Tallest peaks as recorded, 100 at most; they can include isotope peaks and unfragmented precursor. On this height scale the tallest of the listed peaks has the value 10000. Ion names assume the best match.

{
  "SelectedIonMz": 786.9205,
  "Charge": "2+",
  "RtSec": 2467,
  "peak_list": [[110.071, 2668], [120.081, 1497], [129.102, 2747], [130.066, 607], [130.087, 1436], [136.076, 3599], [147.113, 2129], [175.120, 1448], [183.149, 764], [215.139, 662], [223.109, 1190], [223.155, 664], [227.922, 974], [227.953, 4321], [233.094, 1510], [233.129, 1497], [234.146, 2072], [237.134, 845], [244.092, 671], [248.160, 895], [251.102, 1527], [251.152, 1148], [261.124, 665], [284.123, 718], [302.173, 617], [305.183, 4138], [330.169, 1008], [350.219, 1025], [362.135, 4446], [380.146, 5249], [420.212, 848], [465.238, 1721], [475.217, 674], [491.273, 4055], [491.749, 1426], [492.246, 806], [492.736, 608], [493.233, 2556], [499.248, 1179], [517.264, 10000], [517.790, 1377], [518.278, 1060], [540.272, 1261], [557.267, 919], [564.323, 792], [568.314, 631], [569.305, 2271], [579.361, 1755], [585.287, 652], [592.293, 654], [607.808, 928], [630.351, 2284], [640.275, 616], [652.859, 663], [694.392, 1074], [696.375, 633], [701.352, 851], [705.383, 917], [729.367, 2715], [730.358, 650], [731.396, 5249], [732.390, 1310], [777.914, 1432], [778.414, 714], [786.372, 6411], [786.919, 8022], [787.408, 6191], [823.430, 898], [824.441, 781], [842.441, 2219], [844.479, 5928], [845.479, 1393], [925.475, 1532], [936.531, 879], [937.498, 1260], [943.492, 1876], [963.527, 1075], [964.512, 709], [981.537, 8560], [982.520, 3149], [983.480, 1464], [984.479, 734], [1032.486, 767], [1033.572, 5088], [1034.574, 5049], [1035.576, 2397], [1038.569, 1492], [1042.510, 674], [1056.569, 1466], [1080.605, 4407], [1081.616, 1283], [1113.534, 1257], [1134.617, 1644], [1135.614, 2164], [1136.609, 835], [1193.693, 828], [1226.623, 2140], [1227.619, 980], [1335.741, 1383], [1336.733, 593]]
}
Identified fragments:
y1 +K 147.113
y2 +T 248.160
y3 +G 305.183
y4 +D 420.212
y5 +P 517.264
y6 +L 630.351
y7 +T 731.396
y8 +L 844.479
y9 +H 981.537
y9++ 491.273
y10 +V 1080.605
y11 +I 1193.693
y13++ +SE 705.383
b2 +YS 251.102
b3 +E 380.146
b4 +I 493.233
b5 +V 592.293
b6 +H 729.367
b7 +L 842.441
b8 +T 943.492
b9 +L 1056.569
y1-H2O 129.102
y1-NH3 130.087
y5-H2O 499.248
y9-H2O 963.527
y9-NH3 964.512
y12-H2O++ 652.859
y13-H2O++ 696.375
b2-H2O 233.094
b3-H2O 362.135
b4-H2O 475.217
b8-H2O 925.475
b9-H2O 1038.569
b10-H2O 1135.614
b10-H2O++ 568.314
a2 223.109
a4 465.238
precursor-H2O++ 777.914
precursor++ 786.919
int(LT) 215.139
int(HL-CO) 223.155
int(VH) 237.134
int(HL) 251.152
int(SEI) 330.169
int(IVH) 350.219
immonium H 110.071
immonium Y 136.076
precursor-H2O++ M+1 778.414
y8 M+1 845.479
y10 M+1 1081.616
b10-H2O M+1 1136.609
Call: YSEIVHLTLPDGTK
Estimated probability: 99%
Other candidates: none in contention
Formula: C71H113N17O23
Calculated mass: 1571.8195 Da
Mass error: +4.4 ppm
Explained intensity: 60%
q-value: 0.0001
Neutral mass: 1571.826 Da

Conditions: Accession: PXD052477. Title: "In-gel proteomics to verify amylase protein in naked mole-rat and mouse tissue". Species in the dataset: Mus musculus and Heterocephalus glaber. Sample conditions: extract: in-gel tryptic digest. Protease used: trypsin. The instrument was Orbitrap Exploris 480, and the fragmentation method was HCD.